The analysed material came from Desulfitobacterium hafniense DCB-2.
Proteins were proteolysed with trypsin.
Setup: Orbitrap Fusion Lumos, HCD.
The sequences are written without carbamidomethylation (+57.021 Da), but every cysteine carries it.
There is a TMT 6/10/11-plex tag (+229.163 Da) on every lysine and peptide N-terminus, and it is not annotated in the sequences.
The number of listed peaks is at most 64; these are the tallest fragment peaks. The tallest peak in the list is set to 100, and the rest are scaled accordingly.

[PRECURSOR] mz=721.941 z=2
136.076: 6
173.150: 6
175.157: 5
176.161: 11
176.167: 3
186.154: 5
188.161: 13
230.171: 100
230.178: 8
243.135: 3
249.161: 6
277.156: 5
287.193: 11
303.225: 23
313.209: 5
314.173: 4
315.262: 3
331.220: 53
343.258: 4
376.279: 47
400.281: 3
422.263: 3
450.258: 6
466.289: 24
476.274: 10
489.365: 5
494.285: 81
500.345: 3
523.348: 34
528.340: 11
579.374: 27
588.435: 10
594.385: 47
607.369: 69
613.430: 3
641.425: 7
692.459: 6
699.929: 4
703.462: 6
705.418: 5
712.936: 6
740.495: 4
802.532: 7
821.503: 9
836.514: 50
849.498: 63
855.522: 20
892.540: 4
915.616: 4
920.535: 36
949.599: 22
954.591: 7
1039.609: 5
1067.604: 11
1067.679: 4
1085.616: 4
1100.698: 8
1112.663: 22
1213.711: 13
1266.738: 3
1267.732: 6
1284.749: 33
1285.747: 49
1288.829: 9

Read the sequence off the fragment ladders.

The precursor's neutral mass is 1441.867 Da, given m/z 721.941 and charge 2+.

y-ion ladder, read starting at the C-terminus, from H2O plus a proton (19.018):
y1 376.279: +357.261 = K(+229.16)
y2 523.348: +147.069 = F
y3 594.385: +71.037 = A
y5 836.514: +242.129 = a gap (could be E + L/I, in either order)
y6 949.599: +113.085 = L/I
y7 1112.663: +163.064 = Y
MH+ exceeds the last y ion by 330.21, corresponding to T with the terminal +229.16

In the b series, reading runs from the N-terminus and begins at a proton (1.007):
b1 331.220: +330.213 = T with the terminal +229.16
b2 494.285: +163.065 = Y
b3 607.369: +113.084 = L/I
b5 849.498: +242.129 = a gap (could be E + L/I, in either order)
b6 920.535: +71.037 = A
b7 1067.604: +147.069 = F
Remainder from the last b ion to MH+ minus water: 357.26 = K(+229.16)

So far the sequence reads TYL[242.129 Da]AFK, with masses in place of the unread parts. Leu and Ile weigh the same, so both are written L.

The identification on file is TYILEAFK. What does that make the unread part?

LE weighs 242.127, for the gap of 242.129.
Calculated mass 1441.859 Da; observed 1441.867 Da.

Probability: 99%
Annotation:
y1: 376.279
y2: 523.348
y3: 594.385
y5: 836.514
y6: 949.599
y7: 1112.663
b1: 331.220
b2: 494.285
b3: 607.369
b5: 849.498
b6: 920.535
b7: 1067.604
y4-H2O: 705.418
b2-H2O: 476.274
a1: 303.225
a2: 466.289
a3: 579.374
a5: 821.503
a6: 892.540
a7: 1039.609
p-H2O^2+: 712.936
int(LE): 243.135
int(YI-CO): 249.161
int(YI): 277.156
int(LEA): 314.173
imm. Y: 136.076
intact tag: 230.171